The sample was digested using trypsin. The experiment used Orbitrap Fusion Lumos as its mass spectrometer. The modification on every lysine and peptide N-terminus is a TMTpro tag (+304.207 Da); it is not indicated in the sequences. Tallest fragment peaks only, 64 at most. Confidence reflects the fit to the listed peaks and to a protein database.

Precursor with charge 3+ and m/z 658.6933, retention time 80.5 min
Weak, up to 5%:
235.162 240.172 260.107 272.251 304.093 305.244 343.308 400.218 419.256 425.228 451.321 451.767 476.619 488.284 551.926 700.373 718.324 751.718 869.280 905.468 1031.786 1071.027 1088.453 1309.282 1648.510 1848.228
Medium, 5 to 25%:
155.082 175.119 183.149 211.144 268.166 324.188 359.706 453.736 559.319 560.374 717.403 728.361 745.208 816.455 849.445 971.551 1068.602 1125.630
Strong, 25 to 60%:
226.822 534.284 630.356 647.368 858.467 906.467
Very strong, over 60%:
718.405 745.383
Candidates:
1. NDIAMGPLIN[+0.9840]AAALER [0.99]
Elemental formula: C79[13C]7H145N21[15N]2O27S; Calculated monoisotopic mass: 1973.0577 Da; Share of listed intensity explained: 76%; Backbone bonds with an ion: 13 of 15; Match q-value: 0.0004; Precursor neutral mass: 1973.058 Da; Order taken from the database: A13-E15
Fragment annotation: 745.383 [y7], 718.405 [b4], 906.467 [b6], 534.284 [b2], 630.356 [y6], 858.467 [y8], 647.368 [b3], 849.445 [b5], 183.149 [internal PL-CO], 155.082 [internal GP], 1068.602 [y10], 971.551 [y9], 175.119 [y1], 268.166 [internal GPL], 211.144 [internal PL], 559.319 [y5], 1125.630 [y11], 728.361 [y7-NH3], 488.284 [y4], 260.107 [internal AMG], 400.218 [y3-NH3], 419.256 [b1]